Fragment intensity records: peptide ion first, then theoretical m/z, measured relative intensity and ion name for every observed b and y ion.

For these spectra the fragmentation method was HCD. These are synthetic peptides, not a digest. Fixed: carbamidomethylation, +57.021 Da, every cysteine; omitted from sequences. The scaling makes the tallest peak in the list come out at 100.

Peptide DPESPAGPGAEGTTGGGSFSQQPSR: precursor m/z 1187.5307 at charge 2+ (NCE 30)
175.119 : 6 (y1)
213.087 : 10 (b2)
262.151 : 1 (y2)
342.130 : 23 (b3)
359.204 : 59 (y3)
429.162 : 33 (b4)
487.262 : 15 (y4)
526.214 : 5 (b5)
597.251 : 17 (b6)
615.321 : 7 (y5)
654.273 : 22 (b7)
702.353 : 14 (y6)
808.347 : 3 (b9)
849.421 : 8 (y7)
860.898 : 37 (y18^2+)
879.384 : 9 (b10)
889.409 : 33 (y19^2+)
924.927 : 2 (y20^2+)
936.453 : 8 (y8)
973.454 : 100 (y21^2+)
993.475 : 8 (y9)
1008.427 : 12 (b11)
1016.970 : 20 (y22^2+)
1050.496 : 13 (y10)
1107.518 : 29 (y11)
1130.017 : 2 (y24^2+)
1166.496 : 2 (b13)
1208.565 : 20 (y12)
1309.613 : 8 (y13)
1366.635 : 36 (y14)
1495.677 : 20 (y15)
1566.714 : 6 (y16)
1623.736 : 3 (y17)
1720.789 : 13 (y18)
1777.810 : 9 (y19)
1848.847 : 2 (y20)
1945.900 : 3 (y21)

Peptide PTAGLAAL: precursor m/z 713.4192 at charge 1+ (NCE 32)
132.102 : 8 (y1)
199.108 : 54 (b2)
270.145 : 36 (b3)
274.176 : 7 (y3)
327.166 : 100 (b4)
440.250 : 79 (b5)
511.287 : 72 (b6)
582.325 : 42 (b7)

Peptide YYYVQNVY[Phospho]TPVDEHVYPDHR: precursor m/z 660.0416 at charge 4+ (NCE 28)
175.119 : 10 (y1)
312.178 : 91 (y2)
327.134 : 38 (b2)
455.218 : 13 (y11^3+)
462.228 : 4 (y7^2+)
490.197 : 33 (b3)
524.258 : 35 (y4)
526.749 : 5 (y8^2+)
584.263 : 12 (y9^2+)
589.266 : 20 (b4)
602.933 : 12 (y14^3+)
633.797 : 4 (y10^2+)
682.323 : 100 (y11^2+)
687.321 : 34 (y5)
717.324 : 13 (b5)
732.847 : 42 (y12^2+)
786.389 : 15 (y6)
831.367 : 26 (b6)
854.362 : 55 (y13^2+)
923.448 : 9 (y7)
930.436 : 14 (b7)
960.917 : 4 (y15^2+)
1052.491 : 17 (y8)
1167.518 : 4 (y9)

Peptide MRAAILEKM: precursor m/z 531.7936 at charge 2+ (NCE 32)
150.058 : 16 (y1)
278.153 : 23 (y2)
288.149 : 3 (b2)
407.196 : 3 (y3)
430.223 : 6 (b4)
457.268 : 1 (b8^2+)
466.273 : 15 (y8^2+)
520.280 : 2 (y4)
543.307 : 31 (b5)
656.391 : 51 (b6)
785.434 : 100 (b7)
913.529 : 10 (b8)
931.539 : 2 (y8)

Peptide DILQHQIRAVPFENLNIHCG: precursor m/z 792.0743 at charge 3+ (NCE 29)
229.118 : 59 (b2)
236.070 : 48 (y2)
342.202 : 21 (b3)
373.129 : 83 (y3)
486.213 : 17 (y4)
502.785 : 41 (b8^2+)
538.304 : 97 (b9^2+)
587.838 : 100 (b10^2+)
600.256 : 14 (y5)
600.777 : 41 (y10^2+)
607.320 : 10 (b5)
636.365 : 3 (b11^2+)
709.899 : 10 (b12^2+)
713.340 : 7 (y6)
735.378 : 14 (b6)
763.880 : 10 (y13^2+)
774.420 : 24 (b13^2+)
820.422 : 17 (y14^2+)
827.383 : 10 (y7)
831.442 : 34 (b14^2+)
848.462 : 3 (b7)
884.452 : 21 (y15^2+)
887.984 : 24 (b15^2+)
945.005 : 69 (b16^2+)
952.981 : 59 (y16^2+)
956.425 : 7 (y8)
1001.547 : 31 (b17^2+)
1017.010 : 21 (y17^2+)
1070.077 : 7 (b18^2+)
1073.552 : 28 (y18^2+)
1103.494 : 7 (y9)
1174.669 : 31 (b10)
1200.547 : 48 (y10)

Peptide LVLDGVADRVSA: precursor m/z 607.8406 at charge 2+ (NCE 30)
177.087 : 10 (y2)
213.160 : 100 (b2)
326.244 : 7 (b3)
432.257 : 9 (y4)
441.271 : 7 (b4)
498.292 : 4 (b5)
501.764 : 7 (y10^2+)
547.283 : 15 (y5)
551.299 : 2 (y11^2+)
597.361 : 2 (b6)
618.321 : 67 (y6)
717.389 : 11 (y7)
774.410 : 63 (y8)
889.437 : 70 (y9)
1002.521 : 98 (y10)
1038.594 : 3 (b10)
1101.590 : 7 (y11)

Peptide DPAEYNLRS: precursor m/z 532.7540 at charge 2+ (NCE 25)
106.050 : 4 (y1)
213.087 : 36 (b2)
262.151 : 7 (y2)
284.124 : 47 (b3)
375.235 : 4 (y3)
413.167 : 37 (b4)
426.714 : 6 (y7^2+)
475.241 : 48 (y8^2+)
480.233 : 20 (b8^2+)
489.278 : 26 (y4)
576.230 : 7 (b5)
652.341 : 100 (y5)
781.384 : 82 (y6)
803.357 : 4 (b7)
852.421 : 70 (y7)

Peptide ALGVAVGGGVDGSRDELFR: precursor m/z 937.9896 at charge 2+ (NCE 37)
175.119 : 77 (y1)
185.128 : 42 (b2)
242.150 : 100 (b3)
322.187 : 14 (y2)
341.218 : 47 (b4)
412.255 : 40 (b5)
435.271 : 40 (y3)
511.324 : 9 (b6)
547.765 : 9 (y9^2+)
564.314 : 89 (y4)
597.299 : 4 (y10^2+)
625.810 : 7 (y11^2+)
654.321 : 9 (y12^2+)
679.341 : 25 (y5)
682.388 : 2 (b9)
682.831 : 16 (y13^2+)
732.365 : 14 (y14^2+)
767.884 : 21 (y15^2+)
817.418 : 7 (y16^2+)
845.929 : 25 (y17^2+)
896.484 : 11 (b11)
902.471 : 11 (y18^2+)
922.474 : 4 (y7)
979.496 : 63 (y8)
1094.522 : 4 (y9)
1196.638 : 5 (b14)
1307.634 : 7 (y12)
1311.665 : 35 (b15)
1364.655 : 9 (y13)
1440.708 : 9 (b16)
1463.724 : 4 (y14)
1534.761 : 4 (y15)
1553.792 : 4 (b17)
1700.860 : 11 (b18)